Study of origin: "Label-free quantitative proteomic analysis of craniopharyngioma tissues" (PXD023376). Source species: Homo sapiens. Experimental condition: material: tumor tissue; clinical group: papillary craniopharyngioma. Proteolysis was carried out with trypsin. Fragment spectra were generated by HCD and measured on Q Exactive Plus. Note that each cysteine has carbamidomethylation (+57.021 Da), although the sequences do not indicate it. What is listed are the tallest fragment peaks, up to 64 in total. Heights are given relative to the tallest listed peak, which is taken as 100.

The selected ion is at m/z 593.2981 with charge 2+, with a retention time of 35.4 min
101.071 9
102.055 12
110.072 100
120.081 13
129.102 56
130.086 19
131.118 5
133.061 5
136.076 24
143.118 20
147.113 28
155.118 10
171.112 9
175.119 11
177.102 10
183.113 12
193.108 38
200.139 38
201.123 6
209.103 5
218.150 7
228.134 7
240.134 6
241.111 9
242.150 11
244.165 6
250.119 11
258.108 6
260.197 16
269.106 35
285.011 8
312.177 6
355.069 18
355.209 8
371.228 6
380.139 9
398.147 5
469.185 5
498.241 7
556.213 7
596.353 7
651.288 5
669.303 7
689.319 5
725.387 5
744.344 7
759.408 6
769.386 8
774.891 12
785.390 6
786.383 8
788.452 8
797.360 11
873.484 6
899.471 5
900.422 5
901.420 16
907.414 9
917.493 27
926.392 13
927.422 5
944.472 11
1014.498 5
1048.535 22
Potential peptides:
1. HMEASLQELK | 99%
Modifications: none; Formula: C50H84N14O17S; Theoretical neutral mass: 1184.5860 Da; Precursor error: -3.6 ppm; Backbone bonds with an ion: 9 of 9; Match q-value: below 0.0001; Taxon: Homo sapiens; Precursor neutral mass: 1184.582 Da; Order not shown by the fragments: none
Peak identities:
101.071 9 Q immonium
102.055 12 E immonium
110.072 100 H immonium
120.081 13 none
129.102 56 y1-H2O
130.086 19 y1-NH3
131.118 5 none
133.061 5 none
136.076 24 none
143.118 20 none
147.113 28 y1
155.118 10 none
171.112 9 none
175.119 11 none
177.102 10 none
183.113 12 internal SL-H2O
193.108 38 none
200.139 38 none
201.123 6 internal SL
209.103 5 none
218.150 7 none
228.134 7 none
240.134 6 none
241.111 9 a2
242.150 11 internal LQ
244.165 6 none
250.119 11 none
258.108 6 internal QE
260.197 16 y2
269.106 35 b2
285.011 8 none
312.177 6 none
355.069 18 none
355.209 8 none
371.228 6 y3-H2O
380.139 9 b3-H2O
398.147 5 b3
469.185 5 b4
498.241 7 none
556.213 7 b5
596.353 7 none
651.288 5 b6-H2O
669.303 7 b6
689.319 5 none
725.387 5 none
744.344 7 none
759.408 6 none
769.386 8 none
774.891 12 none
785.390 6 none
786.383 8 none
788.452 8 y7
797.360 11 b7
873.484 6 none
899.471 5 none
900.422 5 none
901.420 16 none
907.414 9 none
917.493 27 y8
926.392 13 none
927.422 5 none
944.472 11 none
1014.498 5 none
1048.535 22 y9